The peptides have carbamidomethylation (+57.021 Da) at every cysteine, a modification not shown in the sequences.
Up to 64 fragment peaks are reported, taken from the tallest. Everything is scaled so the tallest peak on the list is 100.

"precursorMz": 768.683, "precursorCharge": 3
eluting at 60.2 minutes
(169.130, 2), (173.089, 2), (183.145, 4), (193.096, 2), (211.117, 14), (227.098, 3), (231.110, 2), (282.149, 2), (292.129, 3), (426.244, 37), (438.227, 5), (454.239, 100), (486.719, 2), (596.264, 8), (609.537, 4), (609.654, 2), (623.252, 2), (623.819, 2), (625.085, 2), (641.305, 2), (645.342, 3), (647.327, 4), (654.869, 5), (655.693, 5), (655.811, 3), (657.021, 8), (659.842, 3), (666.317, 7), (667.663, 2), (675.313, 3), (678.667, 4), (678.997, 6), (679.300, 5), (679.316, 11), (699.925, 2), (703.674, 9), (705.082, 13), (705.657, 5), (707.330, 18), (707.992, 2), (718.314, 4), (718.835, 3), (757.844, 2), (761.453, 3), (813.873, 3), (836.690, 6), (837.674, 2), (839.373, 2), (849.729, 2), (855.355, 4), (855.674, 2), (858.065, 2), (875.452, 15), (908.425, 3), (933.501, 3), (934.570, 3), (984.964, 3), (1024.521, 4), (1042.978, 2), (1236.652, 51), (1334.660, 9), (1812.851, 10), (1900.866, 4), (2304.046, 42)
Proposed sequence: GYDGVWLDMNEPSVHNVESR
Confidence: possible, 60%
Competing matches: none of these (possible, 40%)
Measured neutral mass: 2303.027 Da
Assigned peaks: 193.096 a2, 813.873 y14++, 984.964 y17++, 1024.521 y9, 1812.851 y15, 2304.046 precursor

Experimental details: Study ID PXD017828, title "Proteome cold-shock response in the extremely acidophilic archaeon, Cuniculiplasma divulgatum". Species of origin: Cuniculiplasma divulgatum. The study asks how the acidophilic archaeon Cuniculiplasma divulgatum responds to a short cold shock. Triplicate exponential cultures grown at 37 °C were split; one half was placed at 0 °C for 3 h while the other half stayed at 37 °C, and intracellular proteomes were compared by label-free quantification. The sample: strain: S5 (JCM 30642T); material: cells; medium: modified DSMZ medium 88. Proteolysis: trypsin.